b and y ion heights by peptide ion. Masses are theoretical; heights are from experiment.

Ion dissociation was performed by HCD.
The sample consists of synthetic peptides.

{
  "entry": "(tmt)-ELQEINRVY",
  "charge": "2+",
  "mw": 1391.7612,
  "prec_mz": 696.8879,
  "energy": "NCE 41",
  "moz": [182.081,281.150,359.213,437.251,472.297,551.294,556.817,600.355,664.378,729.398,793.420,842.482,956.525],
  "I": [13,3,5,6,2,8,9,43,17,100,7,18,17],
  "ion": ["y1","y2","b1","y3","b2","y4","b7^2+","b3","y5","b4","y6","b5","b6"]
}

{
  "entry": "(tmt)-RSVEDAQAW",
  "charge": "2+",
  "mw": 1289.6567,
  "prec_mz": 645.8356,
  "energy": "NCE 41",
  "moz": [205.097,276.134,351.211,386.271,408.724,444.243,473.303,508.272,543.791,572.372,701.414,816.441,887.478,1015.537],
  "I": [24,6,10,5,100,13,2,24,2,2,6,44,14,7],
  "ion": ["y1","y2","b4^2+","b1","b5^2+","b6^2+","b2","b7^2+","b8^2+","b3","b4","b5","b6","b7"]
}

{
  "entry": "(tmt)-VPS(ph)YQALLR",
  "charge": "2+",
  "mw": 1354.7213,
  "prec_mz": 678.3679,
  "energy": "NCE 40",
  "moz": [175.119,288.203,329.239,401.287,426.291,472.324,600.383,763.446],
  "I": [46,6,100,4,1,6,3,7],
  "ion": ["y1","y2","b1","y3","b2","y4","y5","y6"]
}

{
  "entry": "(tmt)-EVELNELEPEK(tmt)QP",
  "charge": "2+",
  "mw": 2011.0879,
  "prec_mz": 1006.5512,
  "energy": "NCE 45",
  "moz": [116.071,244.129,359.213,458.281,587.324,601.387,700.408,730.430,814.451,827.482,943.493,956.525,1056.578,1185.620],
  "I": [1,2,100,42,78,18,22,8,25,12,30,1,8,5],
  "ion": ["y1","y2","b1","b2","b3","y3","b4","y4","b5","y5","b6","y6","b7","b8"]
}